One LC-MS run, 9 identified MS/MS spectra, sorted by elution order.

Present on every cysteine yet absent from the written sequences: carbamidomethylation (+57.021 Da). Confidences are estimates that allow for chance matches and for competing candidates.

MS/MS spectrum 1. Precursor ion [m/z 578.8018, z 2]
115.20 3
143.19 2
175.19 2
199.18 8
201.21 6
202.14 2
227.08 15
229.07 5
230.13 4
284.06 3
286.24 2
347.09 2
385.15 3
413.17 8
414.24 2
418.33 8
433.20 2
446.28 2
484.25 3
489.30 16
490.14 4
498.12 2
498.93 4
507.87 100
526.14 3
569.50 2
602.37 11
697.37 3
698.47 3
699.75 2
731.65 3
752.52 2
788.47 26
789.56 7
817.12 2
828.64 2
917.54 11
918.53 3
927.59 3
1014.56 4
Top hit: AAPEGEIAAATR
Confidence in the match: 99%
Could also be: nothing close
PTMs: none
Ions assigned:
175.19 y1
347.09 y3
418.33 y4
489.30 y5
602.37 y6
788.47 y8
917.54 y9
1014.56 y10
507.87 y10++
143.19 b2
115.20 a2
490.14 y5 M+1
789.56 y8 M+1
918.53 y9 M+1

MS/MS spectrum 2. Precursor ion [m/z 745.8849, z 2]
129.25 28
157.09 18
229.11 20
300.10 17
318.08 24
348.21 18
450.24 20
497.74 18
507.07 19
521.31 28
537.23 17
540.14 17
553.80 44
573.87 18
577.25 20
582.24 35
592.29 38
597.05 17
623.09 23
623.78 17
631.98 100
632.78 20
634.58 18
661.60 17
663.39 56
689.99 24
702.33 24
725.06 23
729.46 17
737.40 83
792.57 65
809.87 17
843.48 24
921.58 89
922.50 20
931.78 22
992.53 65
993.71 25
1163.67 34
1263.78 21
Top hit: LDVGNAEEAAAFKR
Confidence in the match: 99%
Could also be: nothing close
PTMs: none
Ions assigned:
450.24 y3
521.31 y4
592.29 y5
663.39 y6
792.57 y7
921.58 y8
992.53 y9
553.80 y10++
1163.67 y11
582.24 y11++
631.98 y12++
229.11 b2
157.09 y1-H2O
300.10 a3
922.50 y8 M+1
993.71 y9 M+1

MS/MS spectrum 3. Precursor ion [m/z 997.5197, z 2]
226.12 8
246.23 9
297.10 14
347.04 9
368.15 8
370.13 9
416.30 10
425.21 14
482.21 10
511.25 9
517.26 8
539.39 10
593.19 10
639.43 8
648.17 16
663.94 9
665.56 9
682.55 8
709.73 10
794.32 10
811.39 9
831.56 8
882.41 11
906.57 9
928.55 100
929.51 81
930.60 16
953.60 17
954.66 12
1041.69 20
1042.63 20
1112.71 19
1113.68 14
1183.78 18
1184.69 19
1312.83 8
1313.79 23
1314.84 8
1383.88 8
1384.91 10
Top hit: EGQAGPAAEAALPGATSVAVAR
Confidence in the match: 90%
Could also be: nothing close
PTMs: none
Ions assigned:
246.23 y2
416.30 y4
831.56 y9
928.55 y10
1041.69 y11
1112.71 y12
1183.78 y13
1312.83 y14
1383.88 y15
682.55 b8
811.39 b9
882.41 b10
953.60 b11
297.10 b3-H2O
368.15 b4-H2O
425.21 b5-H2O
794.32 b9-NH3
954.66 b11 M+1
1113.68 y12 M+1

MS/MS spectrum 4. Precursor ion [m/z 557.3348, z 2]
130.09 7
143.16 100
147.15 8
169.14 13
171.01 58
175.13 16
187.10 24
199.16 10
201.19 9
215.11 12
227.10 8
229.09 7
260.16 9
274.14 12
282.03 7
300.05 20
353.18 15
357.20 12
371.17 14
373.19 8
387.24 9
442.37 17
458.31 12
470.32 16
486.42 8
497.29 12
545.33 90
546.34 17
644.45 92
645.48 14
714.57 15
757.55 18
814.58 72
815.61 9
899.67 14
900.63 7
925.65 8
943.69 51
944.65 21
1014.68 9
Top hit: AVEGLVSALVR
Confidence in the match: 99%
Could also be: nothing close
PTMs: none
Ions assigned:
175.13 y1
274.14 y2
387.24 y3
458.31 y4
545.33 y5
644.45 y6
757.55 y7
814.58 y8
943.69 y9
171.01 b2
300.05 b3
357.20 b4
470.32 b5
925.65 y9-H2O
282.03 b3-H2O
143.16 a2
546.34 y5 M+1
645.48 y6 M+1
815.61 y8 M+1
944.65 y9 M+1

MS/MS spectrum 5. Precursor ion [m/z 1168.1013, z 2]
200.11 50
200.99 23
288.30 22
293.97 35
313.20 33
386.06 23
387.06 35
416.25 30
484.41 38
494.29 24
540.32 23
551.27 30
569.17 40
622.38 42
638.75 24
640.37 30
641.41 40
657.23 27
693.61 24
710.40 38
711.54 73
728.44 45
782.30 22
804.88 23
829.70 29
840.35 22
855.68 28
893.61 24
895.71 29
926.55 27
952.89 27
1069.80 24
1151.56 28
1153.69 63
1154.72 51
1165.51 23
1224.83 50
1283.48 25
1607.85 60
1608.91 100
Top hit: AQLGTDAAPASQAPVNTTFTVFK
Confidence in the match: 90%
Could also be: nothing close
PTMs: none
Ions assigned:
293.97 y2
494.29 y4
641.41 y5
1153.69 y10
1224.83 y11
1607.85 y15
804.88 y15++
840.35 y16++
200.11 b2
313.20 b3
657.23 b7
728.44 b8
569.17 b6-NH3
640.37 b7-NH3
710.40 b8-H2O
1165.51 b13-NH3
711.54 y13-H2O++ or b8-NH3
1154.72 y10 M+1

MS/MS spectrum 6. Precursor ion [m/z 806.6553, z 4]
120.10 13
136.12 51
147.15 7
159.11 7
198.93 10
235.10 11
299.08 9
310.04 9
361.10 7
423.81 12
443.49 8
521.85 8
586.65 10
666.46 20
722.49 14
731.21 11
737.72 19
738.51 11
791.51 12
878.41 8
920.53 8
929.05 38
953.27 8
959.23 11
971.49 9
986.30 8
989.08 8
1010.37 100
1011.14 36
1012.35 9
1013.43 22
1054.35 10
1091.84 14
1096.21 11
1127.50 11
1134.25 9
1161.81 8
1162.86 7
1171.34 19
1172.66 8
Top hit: DAYLELERPSERVPVTYYASFADGLFSK
Confidence in the match: 90%
Could also be: nothing close
PTMs: none
Ions assigned:
147.15 y1
666.46 y6
737.72 y7
971.49 y9
521.85 y10++
959.23 y25+++
1013.43 y26+++
1010.37 b17++
1091.84 b18++
1127.50 b19++
1161.81 b20-H2O++
159.11 a2
120.10 immonium F
136.12 immonium Y

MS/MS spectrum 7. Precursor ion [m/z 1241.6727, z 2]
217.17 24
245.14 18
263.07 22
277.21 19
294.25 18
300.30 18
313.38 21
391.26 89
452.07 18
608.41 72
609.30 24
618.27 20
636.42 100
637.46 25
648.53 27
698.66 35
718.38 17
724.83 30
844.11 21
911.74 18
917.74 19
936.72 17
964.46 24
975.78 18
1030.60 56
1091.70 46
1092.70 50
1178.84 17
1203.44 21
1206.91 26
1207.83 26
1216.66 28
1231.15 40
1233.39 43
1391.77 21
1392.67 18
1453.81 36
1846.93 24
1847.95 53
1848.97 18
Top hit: AIDAAGHPALLFVDGVSSIGSLPFK
Confidence in the match: 90%
Could also be: nothing close
PTMs: none
Ions assigned:
294.25 y2
391.26 y3
648.53 y6
1091.70 y11
1206.91 y12
1846.93 y18
300.30 b3
636.42 b7
1030.60 b11
1391.77 b14
724.83 b15++
277.21 y2-NH3
618.27 b7-H2O
608.41 a7
917.74 b10 or y9-H2O
637.46 b7 M+1
1392.67 b14 M+1

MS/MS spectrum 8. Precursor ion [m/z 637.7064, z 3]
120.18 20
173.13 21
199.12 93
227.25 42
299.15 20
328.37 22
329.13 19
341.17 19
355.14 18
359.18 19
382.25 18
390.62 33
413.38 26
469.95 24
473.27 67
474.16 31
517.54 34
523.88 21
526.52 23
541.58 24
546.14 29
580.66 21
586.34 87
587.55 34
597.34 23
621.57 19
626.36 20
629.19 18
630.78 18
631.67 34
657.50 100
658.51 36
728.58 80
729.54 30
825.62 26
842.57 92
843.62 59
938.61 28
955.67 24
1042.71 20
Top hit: ILTAAGVTAASLNAAINALR
Confidence in the match: 99%
Could also be: nothing close
PTMs: none
Ions assigned:
359.18 y3
473.27 y4
586.34 y5
657.50 y6
728.58 y7
842.57 y8
955.67 y9
1042.71 y10
227.25 b2
328.37 b3
626.36 b7
341.17 y3-H2O
825.62 y8-NH3
469.95 b11-H2O++
526.52 b12-H2O++
199.12 a2
938.61 y9-NH3 or b11-H2O
658.51 y6 M+1
729.54 y7 M+1
843.62 y8 M+1

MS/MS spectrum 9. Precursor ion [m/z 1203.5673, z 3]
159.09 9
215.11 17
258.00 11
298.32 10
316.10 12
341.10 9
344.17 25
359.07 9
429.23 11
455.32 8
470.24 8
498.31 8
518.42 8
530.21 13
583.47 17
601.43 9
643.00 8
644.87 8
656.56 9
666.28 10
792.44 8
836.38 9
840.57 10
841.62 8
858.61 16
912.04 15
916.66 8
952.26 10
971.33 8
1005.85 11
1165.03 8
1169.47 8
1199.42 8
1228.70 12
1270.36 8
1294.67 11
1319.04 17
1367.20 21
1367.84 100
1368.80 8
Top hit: TLEWATSSPPPDYNFAFTPVVHSLDAWWDMK
Confidence in the match: 90%
Could also be: nothing close
PTMs: none
Ions assigned:
836.38 y6
644.87 y10++
792.44 y13++
916.66 y15++
952.26 y16++
1270.36 y21++
1319.04 y22++
1367.20 y23++
912.04 y23+++
215.11 b2
344.17 b3
530.21 b4
601.43 b5
316.10 a3
159.09 immonium W

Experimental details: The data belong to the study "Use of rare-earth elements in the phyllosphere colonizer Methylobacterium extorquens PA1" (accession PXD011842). The sample is from Methylorubrum extorquens PA1. Conditions of this sample: strain: PA1; material: bacterial cells. Digestion protease: trypsin. The peptide ions were fragmented by HCD; the mass spectrometer was Orbitrap Fusion. Fragment m/z values are accurate only to about 0.5.